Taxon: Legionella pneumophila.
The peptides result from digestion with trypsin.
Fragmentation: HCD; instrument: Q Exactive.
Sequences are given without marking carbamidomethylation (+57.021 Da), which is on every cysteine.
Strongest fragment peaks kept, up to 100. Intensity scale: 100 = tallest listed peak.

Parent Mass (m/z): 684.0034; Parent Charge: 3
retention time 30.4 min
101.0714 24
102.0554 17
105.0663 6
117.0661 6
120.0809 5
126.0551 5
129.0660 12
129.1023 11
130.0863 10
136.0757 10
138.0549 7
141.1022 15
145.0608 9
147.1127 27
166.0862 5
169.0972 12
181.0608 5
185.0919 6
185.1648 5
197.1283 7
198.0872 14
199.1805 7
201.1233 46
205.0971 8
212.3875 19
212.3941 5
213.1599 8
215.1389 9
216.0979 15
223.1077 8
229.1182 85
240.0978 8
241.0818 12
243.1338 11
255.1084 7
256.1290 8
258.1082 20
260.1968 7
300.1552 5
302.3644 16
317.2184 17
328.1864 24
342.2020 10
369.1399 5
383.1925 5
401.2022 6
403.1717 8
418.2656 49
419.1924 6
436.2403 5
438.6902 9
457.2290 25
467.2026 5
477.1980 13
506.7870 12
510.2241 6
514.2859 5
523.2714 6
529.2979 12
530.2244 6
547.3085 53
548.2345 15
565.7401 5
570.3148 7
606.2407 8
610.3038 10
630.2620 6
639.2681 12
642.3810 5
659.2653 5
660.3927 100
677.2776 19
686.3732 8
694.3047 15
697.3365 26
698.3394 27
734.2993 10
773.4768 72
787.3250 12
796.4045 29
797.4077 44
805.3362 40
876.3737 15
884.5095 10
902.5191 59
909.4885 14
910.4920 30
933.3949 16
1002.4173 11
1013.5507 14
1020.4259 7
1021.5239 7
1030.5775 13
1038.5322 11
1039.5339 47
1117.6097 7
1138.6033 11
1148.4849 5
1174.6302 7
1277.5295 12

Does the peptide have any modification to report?
None.

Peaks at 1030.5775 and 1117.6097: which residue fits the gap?
Delta = 87.0322; match: serine (S) (residue mass 87.0320).

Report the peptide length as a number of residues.
Peptide length = 19 residues.

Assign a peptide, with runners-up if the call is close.
1) APSYEEQAGSQELLETGIK (highly likely)

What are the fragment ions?
imm Q 101.0714 | imm E 102.0554 | internal-GS-28 117.0661 | internal-AG 129.0660 | y1-18 129.1023 | y1-17 130.0863 | imm Y 136.0757 | a2 141.1022 | internal-GS 145.0608 | y1 147.1127 | b2 169.0972 | internal-PS 185.0919 | internal-SQ-18 198.0872 | y4-17(2+) 201.1233 | internal-EL-28 215.1389 | internal-SQ 216.0979 | internal-EQ-18 240.0978 | internal-EL 243.1338 | b3 256.1290 | internal-EQ 258.1082 | y2 260.1968 | y3 317.2184 | internal-LETG 401.2022 | y4 418.2656 | b4 419.1924 | internal-PSYE 477.1980 | y9-18(2+) 506.7870 | y5-18 529.2979 | b5-18 530.2244 | y5 547.3085 | b5 548.2345 | internal-PSYEE 606.2407 | y6-18 642.3810 | b6-18 659.2653 | y6 660.3927 | b6 677.2776 | internal-PSYEEQ 734.2993 | y7 773.4768 | b7-18 787.3250 | b7 805.3362 | b8 876.3737 | y8-18 884.5095 | y8 902.5191 | b9 933.3949 | b10-18 1002.4173 | y9-17 1013.5507 | b10 1020.4259 | y9 1030.5775 | y10 1117.6097 | b11 1148.4849 | y11 1174.6302 | b12 1277.5295

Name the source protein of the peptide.
ATP synthase subunit beta (atpD, Q5ZRA1), residues 112 to 130.

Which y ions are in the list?
y1, y2, y3, y4, y5, y6, y7, y8, y9, y10 and y11.

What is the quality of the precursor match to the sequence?
Using the theoretical m/z of 684.0040, one obtains an error of -0.9 ppm.

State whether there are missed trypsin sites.
Count: 0.